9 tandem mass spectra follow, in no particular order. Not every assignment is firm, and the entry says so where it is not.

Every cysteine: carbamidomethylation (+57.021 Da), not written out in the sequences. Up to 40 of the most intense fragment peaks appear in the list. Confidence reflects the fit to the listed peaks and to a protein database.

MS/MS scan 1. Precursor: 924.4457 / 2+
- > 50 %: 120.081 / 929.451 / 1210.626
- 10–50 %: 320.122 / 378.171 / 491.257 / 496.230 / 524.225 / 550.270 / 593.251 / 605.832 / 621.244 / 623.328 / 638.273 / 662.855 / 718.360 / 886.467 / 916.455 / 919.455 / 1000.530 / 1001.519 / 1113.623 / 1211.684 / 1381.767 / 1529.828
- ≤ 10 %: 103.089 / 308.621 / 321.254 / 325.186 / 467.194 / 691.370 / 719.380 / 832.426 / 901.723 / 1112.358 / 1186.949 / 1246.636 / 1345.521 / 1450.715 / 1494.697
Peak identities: 550.270 is y(4)+, 718.360 is y(6)+, 929.451 is y(8)+, 1210.626 is y(11)+, 320.122 is b(3)+, 467.194 is b(4)+, 325.186 is internal NPL, 120.081 is immonium F
Likeliest peptide: DGFFGNPLAPNPADKCK - good, 90%

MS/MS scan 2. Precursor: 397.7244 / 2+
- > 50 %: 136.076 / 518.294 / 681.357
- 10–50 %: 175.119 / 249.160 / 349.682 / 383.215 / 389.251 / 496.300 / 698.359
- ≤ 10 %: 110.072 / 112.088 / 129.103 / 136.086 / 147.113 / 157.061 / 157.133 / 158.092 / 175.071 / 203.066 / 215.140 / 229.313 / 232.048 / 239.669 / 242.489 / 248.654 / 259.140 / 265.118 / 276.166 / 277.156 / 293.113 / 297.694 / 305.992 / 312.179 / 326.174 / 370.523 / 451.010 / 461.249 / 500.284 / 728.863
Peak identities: 175.119 is y(1)+, 276.166 is y(2)+, 389.251 is y(3)+, 518.294 is y(4)+, 681.357 is y(5)+, 277.156 is b(2)+, 158.092 is y(1)-NH3+, 500.284 is y(4)-H2O+, 249.160 is a(2)+, 215.140 is internal LT, 265.118 is internal YE-CO, 293.113 is internal YE, 112.088 is immonium R-NH3, 136.076 is immonium Y
Likeliest peptide: LYELTR - firm, 99%

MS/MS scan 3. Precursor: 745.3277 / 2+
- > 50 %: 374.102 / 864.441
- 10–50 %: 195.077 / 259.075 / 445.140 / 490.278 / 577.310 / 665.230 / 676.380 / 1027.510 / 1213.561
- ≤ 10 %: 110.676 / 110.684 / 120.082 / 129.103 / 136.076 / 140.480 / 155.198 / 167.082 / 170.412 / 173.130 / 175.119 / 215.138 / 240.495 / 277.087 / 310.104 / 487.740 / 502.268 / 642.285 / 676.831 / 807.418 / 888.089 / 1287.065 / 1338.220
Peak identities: 175.119 is y(1)+, 490.278 is y(4)+, 577.310 is y(5)+, 676.380 is y(6)+, 807.418 is y(7)+, 864.441 is y(8)+, 1027.510 is y(9)+, 1213.561 is y(11)+, 277.087 is b(2)+, 259.075 is b(2)-H2O+, 374.102 is b(3)-H2O+, 445.140 is b(4)-H2O+, 665.230 is b(6)-H2O+, 120.082 is immonium F, 136.076 is immonium Y
Likeliest peptide: EM(ox)DAYGMVSPFAR - firm, 99%

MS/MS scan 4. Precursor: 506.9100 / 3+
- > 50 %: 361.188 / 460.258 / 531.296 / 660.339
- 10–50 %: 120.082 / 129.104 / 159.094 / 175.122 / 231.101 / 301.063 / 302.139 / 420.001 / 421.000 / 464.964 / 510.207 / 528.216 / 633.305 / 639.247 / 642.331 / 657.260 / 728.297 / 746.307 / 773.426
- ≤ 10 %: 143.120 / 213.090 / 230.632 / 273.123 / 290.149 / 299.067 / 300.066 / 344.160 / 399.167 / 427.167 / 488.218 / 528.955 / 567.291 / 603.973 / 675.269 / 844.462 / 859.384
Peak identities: 175.122 is y(1)+, 290.149 is y(2)+, 361.188 is y(3)+, 460.258 is y(4)+, 230.632 is y(4)++, 531.296 is y(5)+, 660.339 is y(6)+, 773.426 is y(7)+, 844.462 is y(8)+, 675.269 is b(5)+, 746.307 is b(6)+, 859.384 is b(7)+, 273.123 is y(2)-NH3+, 344.160 is y(3)-NH3+, 642.331 is y(6)-H2O+, 427.167 is b(3)-H2O+, 528.216 is b(4)-H2O+, 657.260 is b(5)-H2O+, 728.297 is b(6)-H2O+, 231.101 is a(2)+, 302.139 is internal TEA, 488.218 is internal WTEA, 159.094 is immonium W
Likeliest peptide: EEWTEAIQ(deam)AVADR - firm, 99%

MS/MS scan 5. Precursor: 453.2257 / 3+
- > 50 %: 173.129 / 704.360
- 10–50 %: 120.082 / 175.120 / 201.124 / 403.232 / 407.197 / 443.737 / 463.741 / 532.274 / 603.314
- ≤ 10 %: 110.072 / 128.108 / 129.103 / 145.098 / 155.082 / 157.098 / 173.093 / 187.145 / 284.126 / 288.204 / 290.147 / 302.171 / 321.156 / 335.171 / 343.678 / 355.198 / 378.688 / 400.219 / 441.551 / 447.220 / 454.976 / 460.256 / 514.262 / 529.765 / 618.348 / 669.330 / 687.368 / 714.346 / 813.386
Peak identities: 175.120 is y(1)+, 288.204 is y(2)+, 532.274 is y(4)+, 669.330 is y(5)+, 335.171 is y(5)++, 378.688 is y(6)++, 813.386 is y(7)+, 407.197 is y(7)++, 463.741 is y(8)++, 400.219 is y(3)-NH3+, 514.262 is y(4)-H2O+, 284.126 is b(3)-NH3+, 447.220 is parent-H2O+++, 110.072 is immonium H
Likeliest peptide: QATMLGSHDELR - firm, 99%

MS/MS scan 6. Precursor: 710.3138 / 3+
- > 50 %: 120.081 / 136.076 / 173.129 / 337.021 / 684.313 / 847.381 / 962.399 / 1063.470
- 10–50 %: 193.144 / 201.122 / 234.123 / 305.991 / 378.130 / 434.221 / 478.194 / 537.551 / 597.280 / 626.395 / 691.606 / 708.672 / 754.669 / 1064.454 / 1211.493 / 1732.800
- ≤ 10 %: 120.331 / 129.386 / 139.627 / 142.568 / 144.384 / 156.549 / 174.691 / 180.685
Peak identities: 434.221 is y(3)+, 597.280 is y(4)+, 684.313 is y(5)+, 847.381 is y(6)+, 962.399 is y(7)+, 1063.470 is y(8)+, 201.122 is b(2)+, 173.129 is a(2)+, 378.130 is internal DDF, 478.194 is internal NFTD, 120.081 is immonium F, 136.076 is immonium Y
Likeliest peptide: SIQDDFVNFTDYSYQMR - good, 90%

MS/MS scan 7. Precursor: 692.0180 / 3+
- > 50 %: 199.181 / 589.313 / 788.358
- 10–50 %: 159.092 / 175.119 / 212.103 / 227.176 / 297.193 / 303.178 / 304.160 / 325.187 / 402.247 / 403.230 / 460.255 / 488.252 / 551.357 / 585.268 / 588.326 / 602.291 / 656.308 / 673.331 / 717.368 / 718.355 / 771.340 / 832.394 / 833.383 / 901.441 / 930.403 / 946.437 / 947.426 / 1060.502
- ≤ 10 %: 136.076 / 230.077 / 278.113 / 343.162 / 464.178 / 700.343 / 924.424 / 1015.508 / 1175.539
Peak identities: 175.119 is y(1)+, 304.160 is y(2)+, 403.230 is y(3)+, 589.313 is y(4)+, 718.355 is y(5)+, 833.383 is y(6)+, 947.426 is y(7)+, 1060.502 is y(8)+, 1175.539 is y(9)+, 924.424 is y(16)++, 227.176 is b(2)+, 551.357 is b(6)+, 700.343 is y(5)-H2O+, 930.403 is y(7)-NH3+, 199.181 is a(2)+, 212.103 is internal PGG, 230.077 is internal ND, 278.113 is internal YN, 325.187 is internal IPGG, 343.162 is internal DLN, 464.178 is internal YNAD, 488.252 is internal PGGIY, 602.291 is internal PGGIYN, 136.076 is immonium Y, 159.092 is immonium W
Likeliest peptide: IIPGGIYNADLNDEWVQ(deam)R - tentative, 50% / IIPGGIYNADLN(deam)DEWVQR - speculative, 35%

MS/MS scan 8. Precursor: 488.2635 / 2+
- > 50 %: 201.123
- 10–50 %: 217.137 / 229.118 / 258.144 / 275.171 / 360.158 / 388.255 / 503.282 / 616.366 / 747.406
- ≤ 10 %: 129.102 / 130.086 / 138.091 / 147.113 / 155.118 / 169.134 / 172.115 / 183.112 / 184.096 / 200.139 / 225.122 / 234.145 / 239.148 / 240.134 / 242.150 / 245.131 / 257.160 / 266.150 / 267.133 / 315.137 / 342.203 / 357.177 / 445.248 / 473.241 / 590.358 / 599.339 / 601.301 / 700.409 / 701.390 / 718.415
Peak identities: 147.113 is y(1)+, 275.171 is y(2)+, 388.255 is y(3)+, 503.282 is y(4)+, 616.366 is y(5)+, 747.406 is y(6)+, 229.118 is b(2)+, 360.158 is b(3)+, 473.241 is b(4)+, 129.102 is y(1)-H2O+, 130.086 is y(1)-NH3+, 257.160 is y(2)-H2O+, 258.144 is y(2)-NH3+, 599.339 is y(5)-NH3+, 201.123 is a(2)+, 445.248 is a(4)+, 217.137 is internal LM-CO, 242.150 is internal IQ, 245.131 is internal LM, 342.203 is internal IDI, 357.177 is internal DIQ
Likeliest peptide: N(deam)LMIDIQK - firm, 99%

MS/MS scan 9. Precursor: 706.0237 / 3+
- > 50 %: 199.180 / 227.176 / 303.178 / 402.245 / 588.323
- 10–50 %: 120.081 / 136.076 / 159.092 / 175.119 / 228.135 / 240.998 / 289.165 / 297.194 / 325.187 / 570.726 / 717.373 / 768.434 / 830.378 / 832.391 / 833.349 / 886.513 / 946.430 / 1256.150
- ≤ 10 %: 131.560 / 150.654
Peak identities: 175.119 is y(1)+, 303.178 is y(2)+, 402.245 is y(3)+, 588.323 is y(4)+, 717.373 is y(5)+, 832.391 is y(6)+, 946.430 is y(7)+, 228.135 is internal LN, 325.187 is internal IPGG, 136.076 is immonium Y, 159.092 is immonium W
Likeliest peptide: (carb)-IIPGGIYNADLNDEWVQR - good, 90%

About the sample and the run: This sample is of Homo sapiens origin. Proteins were digested with trypsin. Precursor fragmentation: HCD.